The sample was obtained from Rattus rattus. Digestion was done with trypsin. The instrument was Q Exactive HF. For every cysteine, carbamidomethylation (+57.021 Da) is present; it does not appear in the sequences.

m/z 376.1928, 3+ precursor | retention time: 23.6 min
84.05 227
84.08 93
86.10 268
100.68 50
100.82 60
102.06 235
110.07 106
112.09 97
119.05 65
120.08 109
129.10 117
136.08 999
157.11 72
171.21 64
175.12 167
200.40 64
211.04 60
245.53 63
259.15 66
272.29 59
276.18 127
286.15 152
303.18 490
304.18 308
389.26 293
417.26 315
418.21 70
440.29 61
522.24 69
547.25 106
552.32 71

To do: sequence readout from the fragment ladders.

Given a precursor m/z of 376.1928 and a charge of 3+, the neutral mass equals 1125.557 Da.

Here is the y series, read from the C-terminus and starting from water plus a proton (19.018):
y1 175.12: +156.10 = R
y2 303.18: +128.06 = Q
y3 418.21: +115.03 = D
y4 547.25: +129.04 = E
Going from the last y ion to the whole peptide (MH+): 579.31 = an unresolved gap

b ladder, starting at 1.007 for a proton, read from the N-terminus:
b2 304.18: +303.17 = possibly F + R
b3 417.26: +113.08 = L/I

Between the cleavages of b 417.26 and y 547.25, by the precursor mass: 163.06 = Y

Partial sequence: [303.17 Da]LYEDQR. Leu and Ile weigh the same, so both are written L.

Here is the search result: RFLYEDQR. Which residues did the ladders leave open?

303.17 = RF (calculated 303.170)
The peptide's calculated mass is 1125.557 Da.

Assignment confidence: 99%
Interpreted peaks: 84.05: immonium E-H2O; 86.10: immonium L/I; 102.06: immonium E; 112.09: immonium R-NH3; 120.08: immonium F; 136.08: immonium Y; 157.11: y1-H2O; 175.12: y1; 276.18: a2; 286.15: y2-NH3; 303.18: y2; 304.18: b2; 389.26: a3; 417.26: b3; 418.21: y3; 547.25: y4